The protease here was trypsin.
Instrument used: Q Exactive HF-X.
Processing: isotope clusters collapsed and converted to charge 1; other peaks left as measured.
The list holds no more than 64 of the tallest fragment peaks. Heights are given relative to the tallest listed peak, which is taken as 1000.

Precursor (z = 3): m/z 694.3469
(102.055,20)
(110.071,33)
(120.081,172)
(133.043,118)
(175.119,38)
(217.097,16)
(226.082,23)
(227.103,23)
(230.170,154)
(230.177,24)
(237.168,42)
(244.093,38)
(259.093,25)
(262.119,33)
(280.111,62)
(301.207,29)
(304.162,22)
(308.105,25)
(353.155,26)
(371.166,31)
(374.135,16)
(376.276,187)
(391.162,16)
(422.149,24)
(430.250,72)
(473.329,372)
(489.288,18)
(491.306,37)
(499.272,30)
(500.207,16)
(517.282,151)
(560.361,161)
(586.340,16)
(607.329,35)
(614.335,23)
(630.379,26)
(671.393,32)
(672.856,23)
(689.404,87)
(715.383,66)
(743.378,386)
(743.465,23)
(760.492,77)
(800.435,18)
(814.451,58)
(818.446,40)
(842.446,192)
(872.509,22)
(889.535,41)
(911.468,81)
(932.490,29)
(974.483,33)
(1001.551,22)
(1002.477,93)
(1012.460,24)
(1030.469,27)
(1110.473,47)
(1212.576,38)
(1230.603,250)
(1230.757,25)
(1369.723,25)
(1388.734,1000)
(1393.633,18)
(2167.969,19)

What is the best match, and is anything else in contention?
(tmt)-AESPEVC(cam)FNEESPK(tmt), probability 0.99

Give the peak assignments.
- immonium E, 102.06
- immonium F, 120.08
- immonium C(cam), 133.04
- NE-H2O internal, 226.08
- PE internal, 227.10
- intact tag, 230.17
- y2++, 237.17
- NE internal, 244.09
- EE internal, 259.09
- FN internal, 262.12
- C(cam)F-CO internal, 280.11
- b1, 301.21
- C(cam)F internal, 308.11
- y1, 376.28
- FNE internal, 391.16
- C(cam)FN internal, 422.15
- b2, 430.25
- y2, 473.33
- a3, 489.29
- b3-H2O, 499.27
- b3, 517.28
- y3, 560.36
- a4, 586.34
- b4, 614.34
- y4-H2O, 671.39
- y4, 689.40
- a5, 715.38
- b5, 743.38
- y5-H2O, 800.44
- a6, 814.45
- y5, 818.45
- b6, 842.45
- y6, 932.49
- a7, 974.48
- b7, 1002.48

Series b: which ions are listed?
b1, b2, b3, b4, b5, b6 and b7.

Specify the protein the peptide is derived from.
Afamin (AFM, P43652), residues 583 to 596.